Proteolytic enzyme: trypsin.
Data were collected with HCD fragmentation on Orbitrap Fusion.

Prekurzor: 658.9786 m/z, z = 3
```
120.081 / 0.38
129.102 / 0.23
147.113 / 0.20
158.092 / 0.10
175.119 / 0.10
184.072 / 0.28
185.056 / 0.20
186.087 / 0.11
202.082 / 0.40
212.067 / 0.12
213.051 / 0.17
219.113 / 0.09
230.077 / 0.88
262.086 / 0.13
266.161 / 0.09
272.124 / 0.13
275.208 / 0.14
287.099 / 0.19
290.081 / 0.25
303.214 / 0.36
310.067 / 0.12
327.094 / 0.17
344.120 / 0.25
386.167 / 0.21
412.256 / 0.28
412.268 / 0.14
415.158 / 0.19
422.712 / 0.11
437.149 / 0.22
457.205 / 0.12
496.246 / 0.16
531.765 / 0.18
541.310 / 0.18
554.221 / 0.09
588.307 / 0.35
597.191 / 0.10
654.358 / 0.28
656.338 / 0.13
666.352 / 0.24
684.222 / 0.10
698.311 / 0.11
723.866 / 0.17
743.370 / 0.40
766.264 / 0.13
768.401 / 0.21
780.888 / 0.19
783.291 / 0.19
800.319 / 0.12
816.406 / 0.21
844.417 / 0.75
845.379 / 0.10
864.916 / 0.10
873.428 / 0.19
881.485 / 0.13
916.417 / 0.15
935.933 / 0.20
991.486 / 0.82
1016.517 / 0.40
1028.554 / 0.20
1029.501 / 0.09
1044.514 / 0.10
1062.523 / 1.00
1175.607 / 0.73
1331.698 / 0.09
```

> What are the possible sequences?
1. NDNANDGVIAFTSDEHKK (99%)

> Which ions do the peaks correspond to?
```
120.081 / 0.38 [immonium F]
129.102 / 0.23 [y1-H2O]
147.113 / 0.20 [y1]
158.092 / 0.10 [internal NA-CO]
175.119 / 0.10 [?]
184.072 / 0.28 [?]
185.056 / 0.20 [?]
186.087 / 0.11 [internal NA]
202.082 / 0.40 [a2]
212.067 / 0.12 [b2-H2O]
213.051 / 0.17 [b2-NH3]
219.113 / 0.09 [internal AF]
230.077 / 0.88 [b2]
262.086 / 0.13 [?]
266.161 / 0.09 [internal HK]
272.124 / 0.13 [internal DGV]
275.208 / 0.14 [y2]
287.099 / 0.19 [internal NDG]
290.081 / 0.25 [?]
303.214 / 0.36 [?]
310.067 / 0.12 [?]
327.094 / 0.17 [b3-NH3]
344.120 / 0.25 [b3]
386.167 / 0.21 [internal NDGV]
412.256 / 0.28 [?]
412.268 / 0.14 [y3]
415.158 / 0.19 [b4]
422.712 / 0.11 [y7(2+)]
437.149 / 0.22 [?]
457.205 / 0.12 [?]
496.246 / 0.16 [y8(2+)]
531.765 / 0.18 [y9(2+)]
541.310 / 0.18 [y4]
554.221 / 0.09 [?]
588.307 / 0.35 [y10(2+)]
597.191 / 0.10 [?]
654.358 / 0.28 [?]
656.338 / 0.13 [y5]
666.352 / 0.24 [y12(2+)]
684.222 / 0.10 [b7-NH3]
698.311 / 0.11 [?]
723.866 / 0.17 [y13(2+)]
743.370 / 0.40 [y6]
766.264 / 0.13 [?]
768.401 / 0.21 [?]
780.888 / 0.19 [y14(2+)]
783.291 / 0.19 [b8-NH3]
800.319 / 0.12 [b8]
816.406 / 0.21 [y15(2+)]
844.417 / 0.75 [y7]
845.379 / 0.10 [?]
864.916 / 0.10 [y16-NH3(2+)]
873.428 / 0.19 [y16(2+)]
881.485 / 0.13 [?]
916.417 / 0.15 [?]
935.933 / 0.20 [?]
991.486 / 0.82 [y8]
1016.517 / 0.40 [?]
1028.554 / 0.20 [?]
1029.501 / 0.09 [?]
1044.514 / 0.10 [y9-H2O]
1062.523 / 1.00 [y9]
1175.607 / 0.73 [y10]
1331.698 / 0.09 [y12]
```

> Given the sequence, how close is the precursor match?
The error is +3.1 ppm, given a calculated m/z of 658.9766.

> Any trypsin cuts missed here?
Missed after K17; count 1.

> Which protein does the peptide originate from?
DarT domain-containing protein (SMUL_2551, A0AA86DYZ0, Sulfurospirillum multivorans), residues 61 to 78.

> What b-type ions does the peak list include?
b2, b3, b4 and b8.